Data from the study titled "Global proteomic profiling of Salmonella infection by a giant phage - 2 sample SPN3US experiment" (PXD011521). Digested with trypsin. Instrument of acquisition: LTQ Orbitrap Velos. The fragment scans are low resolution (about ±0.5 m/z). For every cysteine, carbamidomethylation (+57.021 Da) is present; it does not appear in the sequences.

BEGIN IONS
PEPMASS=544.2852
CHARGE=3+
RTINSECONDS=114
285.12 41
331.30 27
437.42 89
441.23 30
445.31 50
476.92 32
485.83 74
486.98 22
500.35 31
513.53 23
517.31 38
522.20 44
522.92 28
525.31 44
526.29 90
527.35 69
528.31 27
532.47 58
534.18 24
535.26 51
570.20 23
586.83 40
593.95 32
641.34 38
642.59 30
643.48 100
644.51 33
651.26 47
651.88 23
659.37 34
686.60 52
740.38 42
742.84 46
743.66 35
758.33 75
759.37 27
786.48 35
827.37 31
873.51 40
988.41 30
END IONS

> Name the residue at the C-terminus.
Lysine, symbol K.

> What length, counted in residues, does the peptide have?
15 residues long.

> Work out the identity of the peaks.
y3 331.30
y8 2+ 437.42
b4-H2O 441.23
y4 445.31
y10-H2O 2+ 513.53
y10 2+ 522.20
b5-H2O 570.20
y11 2+ 586.83
b11 2+ 593.95
b6-H2O 641.34
y6 643.48
y6 M+1 644.51
y12 2+ or b12 2+ 651.26
b6 659.37
b13 2+ 686.60
b14 2+ 742.84
b7 758.33
b7 M+1 759.37
y7 786.48
y8 873.51
b9 988.41

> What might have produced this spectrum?
1. ESIEEAVSE(me)VVNALK | high, 90%